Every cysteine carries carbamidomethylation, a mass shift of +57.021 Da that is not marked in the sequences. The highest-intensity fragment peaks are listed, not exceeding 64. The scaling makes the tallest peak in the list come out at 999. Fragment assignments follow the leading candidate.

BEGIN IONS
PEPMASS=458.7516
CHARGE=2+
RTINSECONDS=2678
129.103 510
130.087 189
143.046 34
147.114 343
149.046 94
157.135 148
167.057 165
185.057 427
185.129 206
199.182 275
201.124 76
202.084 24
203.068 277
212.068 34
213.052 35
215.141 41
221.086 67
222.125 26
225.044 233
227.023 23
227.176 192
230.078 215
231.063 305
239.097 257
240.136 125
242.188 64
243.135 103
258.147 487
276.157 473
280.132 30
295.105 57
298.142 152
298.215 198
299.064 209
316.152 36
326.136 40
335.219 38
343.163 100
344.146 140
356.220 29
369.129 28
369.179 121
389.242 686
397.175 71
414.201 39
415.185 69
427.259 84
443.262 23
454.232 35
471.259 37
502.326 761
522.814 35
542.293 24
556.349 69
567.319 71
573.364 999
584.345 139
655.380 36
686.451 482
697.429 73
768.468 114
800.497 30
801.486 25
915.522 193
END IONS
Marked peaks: y(1) (147.11), y(2) (276.16), y(3) (389.24), y(4) (502.33), y(5) (573.36), y(6) (686.45), b(2) (231.06), b(3) (344.15), b(4) (415.19), y(1)-H2O (129.10), y(1)-NH3 (130.09), y(2)-H2O (258.15), b(2)-H2O (213.05), b(3)-H2O (326.14), b(4)-H2O (397.18), a(2) (203.07), a(3) (316.15), int(LA-CO) (157.14), int(LA) (185.13), int(IL-CO) (199.18), int(LE-CO) (215.14), int(IL) (227.18), int(LE) (243.14), int(LAI) (298.22), int(ILE) (356.22), int(AILE) (427.26)
Plausible peptides:
- DN[+0.9840]LAILEK (confidence 0.99)
Elemental formula: C40H69N9O15; Error: -2.9 ppm; Intensity explained: 67%; Backbone bonds with an ion: 6 of 7; From protein: Calcium-binding protein 39-like (CAB39L, Q9H9S4); Protein positions: 23-30; Species: Homo sapiens; Neutral mass: 915.489 Da; Residues whose order the peaks leave open: D1-N2

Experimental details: Species: Homo sapiens. Proteins were cut into peptides with trypsin. MS/MS fragmentation: HCD.